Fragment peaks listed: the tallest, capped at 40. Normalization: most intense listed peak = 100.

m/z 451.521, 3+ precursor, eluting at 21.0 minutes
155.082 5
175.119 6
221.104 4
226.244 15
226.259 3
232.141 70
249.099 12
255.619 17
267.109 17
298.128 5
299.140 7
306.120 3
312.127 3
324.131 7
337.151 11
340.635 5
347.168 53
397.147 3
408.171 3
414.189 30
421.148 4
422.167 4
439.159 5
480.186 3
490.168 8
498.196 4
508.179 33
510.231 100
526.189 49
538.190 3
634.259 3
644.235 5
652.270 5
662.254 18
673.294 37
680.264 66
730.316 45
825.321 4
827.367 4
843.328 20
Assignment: EHGN[+0.9840]SPGYYDGR [firm]
Mods: deamidation on N4 | Intensity explained: 92% | Cleavages seen: 10 of 11 | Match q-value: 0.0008 | Precursor neutral mass: 1351.541 Da | Residues the ladder does not order: E1-H2
Labelled peaks: 155.082 = int. PG, 175.119 = y1, 232.141 = y2, 249.099 = b2-H2O, 255.619 = y4++, 267.109 = b2, 306.120 = b3-H2O, 312.127 = b6++, 324.131 = b3, 337.151 = y5++, 340.635 = b7++, 347.168 = y3, 397.147 = int. HGN[+0.9840]S, 414.189 = y7++, 421.148 = b4-H2O, 422.167 = b8++, 439.159 = b4, 498.196 = a5, 508.179 = b5-H2O, 510.231 = y4, 526.189 = b5, 652.270 = a7, 662.254 = b7-H2O, 673.294 = y5, 680.264 = b7, 730.316 = y6, 825.321 = b8-H2O, 827.367 = y7, 843.328 = b8

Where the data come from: Source species: Arabidopsis thaliana. Sample conditions: strain: Col-0; genotype: wild type; material: shoot; treatment: abscisic acid (ABA); dose: 50 µM; time: 90 min; extract: phosphopeptide enrichment (HAMMOC). The peptides come from proteins digested with trypsin. The spectra come from Q Exactive, and fragmentation was by HCD.